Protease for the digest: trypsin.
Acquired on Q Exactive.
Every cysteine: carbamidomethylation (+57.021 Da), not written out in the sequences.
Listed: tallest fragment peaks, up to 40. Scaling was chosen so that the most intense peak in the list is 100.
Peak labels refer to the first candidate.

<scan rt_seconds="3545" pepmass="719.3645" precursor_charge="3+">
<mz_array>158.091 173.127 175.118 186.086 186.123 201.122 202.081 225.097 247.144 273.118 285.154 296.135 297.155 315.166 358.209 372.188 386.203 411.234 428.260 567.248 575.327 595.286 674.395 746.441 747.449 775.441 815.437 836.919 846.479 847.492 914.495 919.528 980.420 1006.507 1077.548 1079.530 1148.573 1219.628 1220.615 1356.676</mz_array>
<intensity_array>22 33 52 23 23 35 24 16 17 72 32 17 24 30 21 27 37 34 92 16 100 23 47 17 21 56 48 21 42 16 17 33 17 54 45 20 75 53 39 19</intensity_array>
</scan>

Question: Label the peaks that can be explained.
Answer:
y1-NH3+: 158.091
a2+: 173.127
y1+: 175.118
int(NA): 186.086
b2+: 201.122
int(SN): 202.081
int(SH): 225.097
int(VF): 247.144
int(SNA): 273.118
int(NAV): 285.154
int(SHA): 296.135
b3-H2O+: 297.155
b3+: 315.166
a4+: 358.209
int(SNAV): 372.188
b4+: 386.203
y4-NH3+: 411.234
y4+: 428.260
y5+: 575.327
y6+: 674.395
y7+: 775.441
y8+: 846.479
y9+: 1006.507
y10+: 1077.548
b11+: 1079.530
y11+: 1148.573
y12+: 1219.628
y13+: 1356.676

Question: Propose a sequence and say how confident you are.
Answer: ISNAVVESHAAACATVFPGVR [almost certain]

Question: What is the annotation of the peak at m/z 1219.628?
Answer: mz=1219.628; ion=y12+; description=the last 12 residues (AAACATVFPGVR), charge 1+

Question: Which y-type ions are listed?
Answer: y1, y4, y5, y6, y7, y8, y9, y10, y11, y12 and y13.

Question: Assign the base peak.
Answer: The ion y5+ accounts for m/z 575.327: the last 5 residues (FPGVR), charge 1+.